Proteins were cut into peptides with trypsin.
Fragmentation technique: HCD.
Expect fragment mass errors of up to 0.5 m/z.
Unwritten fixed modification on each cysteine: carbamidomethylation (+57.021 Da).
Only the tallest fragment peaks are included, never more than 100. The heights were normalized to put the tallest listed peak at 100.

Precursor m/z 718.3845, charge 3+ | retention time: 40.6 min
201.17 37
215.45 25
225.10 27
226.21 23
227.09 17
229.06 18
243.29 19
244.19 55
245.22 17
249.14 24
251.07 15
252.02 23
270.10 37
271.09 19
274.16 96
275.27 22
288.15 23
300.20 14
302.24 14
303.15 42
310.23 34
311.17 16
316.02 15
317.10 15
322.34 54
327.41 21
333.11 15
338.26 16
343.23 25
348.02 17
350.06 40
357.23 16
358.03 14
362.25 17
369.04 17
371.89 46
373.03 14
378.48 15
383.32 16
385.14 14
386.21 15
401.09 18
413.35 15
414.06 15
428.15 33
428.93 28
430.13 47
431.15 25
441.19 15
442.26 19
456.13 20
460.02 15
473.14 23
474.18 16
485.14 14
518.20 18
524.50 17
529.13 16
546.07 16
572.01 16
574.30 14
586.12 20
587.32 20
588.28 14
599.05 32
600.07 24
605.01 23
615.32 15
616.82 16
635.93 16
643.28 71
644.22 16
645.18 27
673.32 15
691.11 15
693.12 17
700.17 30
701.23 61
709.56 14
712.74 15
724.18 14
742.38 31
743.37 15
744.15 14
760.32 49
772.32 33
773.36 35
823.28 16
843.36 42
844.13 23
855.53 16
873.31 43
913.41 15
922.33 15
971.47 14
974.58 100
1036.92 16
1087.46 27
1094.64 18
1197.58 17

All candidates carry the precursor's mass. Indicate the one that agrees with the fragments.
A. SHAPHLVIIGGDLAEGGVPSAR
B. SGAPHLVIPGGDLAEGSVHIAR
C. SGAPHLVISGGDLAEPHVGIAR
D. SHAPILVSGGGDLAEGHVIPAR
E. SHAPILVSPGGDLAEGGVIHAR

A (SHAPHLVIIGGDLAEGGVPSAR).

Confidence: 90%
Explained peaks:
m/z 333.11: y3 +SAR
m/z 430.13: y4 +P
m/z 529.13: y5 +V
m/z 772.32: y8 +EGG
m/z 843.36: y9 +A
m/z 225.10: b2 +SH
m/z 742.38: b7
m/z 371.89: b7^2+
m/z 428.15: b8^2+ +I
m/z 1197.58: b12
m/z 599.05: b12^2+
m/z 229.06: y2-NH3
m/z 322.34: b6^2+ or y7^2+
m/z 643.28: y7 or b6
m/z 743.37: b7 isotope